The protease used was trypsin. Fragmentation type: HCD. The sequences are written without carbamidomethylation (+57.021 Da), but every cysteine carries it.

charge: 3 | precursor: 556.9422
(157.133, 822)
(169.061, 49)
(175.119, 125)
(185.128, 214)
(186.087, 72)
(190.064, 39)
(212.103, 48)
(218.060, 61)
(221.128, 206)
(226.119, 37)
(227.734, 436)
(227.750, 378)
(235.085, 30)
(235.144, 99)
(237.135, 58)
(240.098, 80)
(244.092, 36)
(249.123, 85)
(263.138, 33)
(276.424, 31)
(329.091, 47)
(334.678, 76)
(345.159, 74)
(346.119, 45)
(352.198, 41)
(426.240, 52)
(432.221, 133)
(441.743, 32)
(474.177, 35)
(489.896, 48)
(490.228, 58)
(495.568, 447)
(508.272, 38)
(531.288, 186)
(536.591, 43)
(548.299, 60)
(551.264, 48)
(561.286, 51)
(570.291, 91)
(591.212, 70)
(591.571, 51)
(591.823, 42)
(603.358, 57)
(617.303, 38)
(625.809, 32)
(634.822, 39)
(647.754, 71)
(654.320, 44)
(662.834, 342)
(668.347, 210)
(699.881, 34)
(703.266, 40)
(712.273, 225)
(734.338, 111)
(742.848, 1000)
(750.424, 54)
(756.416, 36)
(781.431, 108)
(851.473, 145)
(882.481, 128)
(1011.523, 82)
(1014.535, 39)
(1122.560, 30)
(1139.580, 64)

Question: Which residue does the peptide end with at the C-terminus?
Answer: Arginine [R].

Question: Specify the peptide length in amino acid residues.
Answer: Its length is 14 residues.

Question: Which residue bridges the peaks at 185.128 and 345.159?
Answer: The gap comes to 160.031. The residue that fits is cysteine (C) with carbamidomethylation, residue mass 160.031.

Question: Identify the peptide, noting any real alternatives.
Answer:
1. AICGQQETLHVQER (confidence 0.99)

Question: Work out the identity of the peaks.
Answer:
a(2) 157.133
y(1) 175.119
b(2) 185.128
internal GQ 186.087
internal CG-28 190.064
internal CG 218.060
internal HV 237.135
y(5)(2+) 334.678
b(3) 345.159
internal CGQ 346.119
internal TLH 352.198
y(3) 432.221
y(7)(2+) 441.743
internal CGQQ 474.177
y(12)(3+) 495.568
y(4) 531.288
precursor-17(3+) 551.264
y(9)-18(2+) 561.286
y(9)(2+) 570.291
y(10)-17(2+) 625.809
y(11)-17(2+) 654.320
y(11)(2+) 662.834
y(5) 668.347
y(12)-17(2+) 734.338
y(12)(2+) 742.848
y(6) 781.431
y(7) 882.481
y(8) 1011.523
y(9)-17 1122.560
y(9) 1139.580